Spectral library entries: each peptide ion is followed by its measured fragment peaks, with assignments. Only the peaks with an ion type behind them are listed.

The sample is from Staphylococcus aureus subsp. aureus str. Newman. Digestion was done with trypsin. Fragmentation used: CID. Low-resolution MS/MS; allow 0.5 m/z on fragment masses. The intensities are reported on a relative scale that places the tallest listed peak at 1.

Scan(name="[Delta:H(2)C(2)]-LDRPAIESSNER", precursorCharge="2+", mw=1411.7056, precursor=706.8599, masses=[411.2, 562.4, 571.1, 579.9, 592.2, 697.6, 821.5, 822.6, 834.5, 905.5, 1002.5, 1003.7, 1109.8, 1238.7, 1239.8, 1256.6], heights=[0.09, 0.03, 0.14, 1.00, 0.21, 0.43, 0.12, 0.03, 0.04, 0.03, 0.38, 0.14, 0.02, 0.09, 0.02, 0.03], assignment=["b3", "b5-NH3", "y10-H2O 2+", "y10 2+", "y5", "precursor-H2O 2+", "b7", "b7 iso1", "y7", "y8", "y9", "y9 iso1", "b10", "b11", "b11 iso1", "y11-NH3"])
Certainty: strong

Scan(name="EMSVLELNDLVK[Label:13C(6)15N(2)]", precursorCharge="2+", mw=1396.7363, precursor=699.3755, masses=[243.1, 330.1, 429.1, 447.3, 482.3, 532.3, 542.3, 560.3, 569.4, 596.4, 671.4, 709.5, 784.5, 802.5, 820.6, 838.6, 951.8, 1050.7, 1120.6, 1121.7, 1126.6, 1137.8, 1144.6, 1225.6, 1243.6], heights=[0.03, 0.06, 0.28, 0.03, 0.08, 0.03, 0.22, 0.08, 0.04, 0.28, 0.21, 0.46, 0.07, 0.06, 0.05, 0.83, 1.00, 0.11, 0.15, 0.07, 0.05, 0.28, 0.03, 0.08, 0.07], assignment=["b2-H2O", "b3-H2O", "b4-H2O", "b4", "y4", "a5", "b5-H2O", "b5", "y10 2+", "y5", "b6-H2O", "y6", "b7-H2O", "b7", "y7-H2O", "y7", "y8", "y9", "y10-NH3", "y10-NH3 iso1", "b10-H2O", "y10", "b10", "b11-H2O", "b11"])
Certainty: very strong

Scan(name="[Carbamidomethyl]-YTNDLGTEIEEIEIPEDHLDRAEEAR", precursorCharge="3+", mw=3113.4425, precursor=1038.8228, masses=[549.1, 551.3, 606.5, 664.4, 719.6, 731.5, 840.6, 897.2, 933.6, 961.8, 1026.4, 1082.9, 1096.7, 1097.7, 1147.4, 1198.0, 1217.5, 1226.4, 1283.1, 1340.5, 1388.5, 1397.2, 1435.3, 1448.1, 1564.9], heights=[0.09, 0.13, 0.03, 0.07, 0.35, 0.03, 0.11, 0.09, 0.04, 0.09, 0.17, 0.17, 0.07, 0.04, 0.16, 0.28, 0.14, 1.00, 0.23, 0.19, 0.11, 0.21, 0.04, 0.14, 0.03], assignment=["y9 2+", "b4", "y10 2+", "b5", "y12 2+", "y6", "y14 2+", "y15 2+", "b8-H2O", "y16 2+", "y17 2+", "y18 2+", "y9", "y9 iso1", "y19 2+", "y20 2+", "y21-H2O 2+ or y21-NH3 2+", "y21 2+", "y22 2+", "y23 2+ or y11", "y24-H2O 2+ or y24-NH3 2+", "y24 2+", "b24 2+", "y25 2+", "b13"])
Certainty: strong